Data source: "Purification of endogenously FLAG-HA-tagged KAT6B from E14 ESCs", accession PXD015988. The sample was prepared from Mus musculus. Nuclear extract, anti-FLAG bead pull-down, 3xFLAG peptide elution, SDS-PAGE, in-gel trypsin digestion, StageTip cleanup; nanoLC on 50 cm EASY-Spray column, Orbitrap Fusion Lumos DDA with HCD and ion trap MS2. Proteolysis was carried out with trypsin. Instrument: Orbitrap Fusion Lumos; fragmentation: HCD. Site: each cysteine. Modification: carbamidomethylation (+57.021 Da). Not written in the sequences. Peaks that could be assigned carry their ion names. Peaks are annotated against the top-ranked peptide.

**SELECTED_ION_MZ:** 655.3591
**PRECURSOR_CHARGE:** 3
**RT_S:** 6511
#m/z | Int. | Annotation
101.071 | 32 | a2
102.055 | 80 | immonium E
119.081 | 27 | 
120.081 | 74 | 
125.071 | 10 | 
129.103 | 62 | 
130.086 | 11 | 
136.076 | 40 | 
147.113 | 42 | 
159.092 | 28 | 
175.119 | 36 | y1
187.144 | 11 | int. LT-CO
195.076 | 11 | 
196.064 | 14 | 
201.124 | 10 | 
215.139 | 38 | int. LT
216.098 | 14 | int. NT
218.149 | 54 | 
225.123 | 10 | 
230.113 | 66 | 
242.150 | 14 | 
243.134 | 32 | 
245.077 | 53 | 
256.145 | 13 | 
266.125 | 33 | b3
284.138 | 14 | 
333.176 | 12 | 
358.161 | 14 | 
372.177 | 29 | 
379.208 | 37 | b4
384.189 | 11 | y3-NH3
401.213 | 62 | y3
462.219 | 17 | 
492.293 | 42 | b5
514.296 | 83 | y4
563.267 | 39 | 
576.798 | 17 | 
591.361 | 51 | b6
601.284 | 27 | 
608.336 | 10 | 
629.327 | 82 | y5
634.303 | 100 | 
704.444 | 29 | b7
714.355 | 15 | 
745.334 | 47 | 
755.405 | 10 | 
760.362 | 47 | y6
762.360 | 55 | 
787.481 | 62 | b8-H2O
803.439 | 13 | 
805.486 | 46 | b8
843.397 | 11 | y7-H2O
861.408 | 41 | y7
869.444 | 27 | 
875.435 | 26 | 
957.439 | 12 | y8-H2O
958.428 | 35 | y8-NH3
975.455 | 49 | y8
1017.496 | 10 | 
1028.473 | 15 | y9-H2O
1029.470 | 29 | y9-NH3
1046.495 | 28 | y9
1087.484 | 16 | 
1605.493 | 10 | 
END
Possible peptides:
#1 GAHLIVLTIANTMDLPER, almost certain, 99%
Mods: none
Chemical formula: C86H146N24O26S
Precursor mass error: -0.3 ppm
Matched intensity: 48%
Backbone bonds with an ion: 14 of 17
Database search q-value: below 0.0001
From protein: Origin recognition complex subunit 1 (Orc1, Q9Z1N2)
Location: 623-640
Organism: Mus musculus
Measured neutral mass: 1963.055 Da
Order not fixed by the main ion series: G1-H3, P16-E17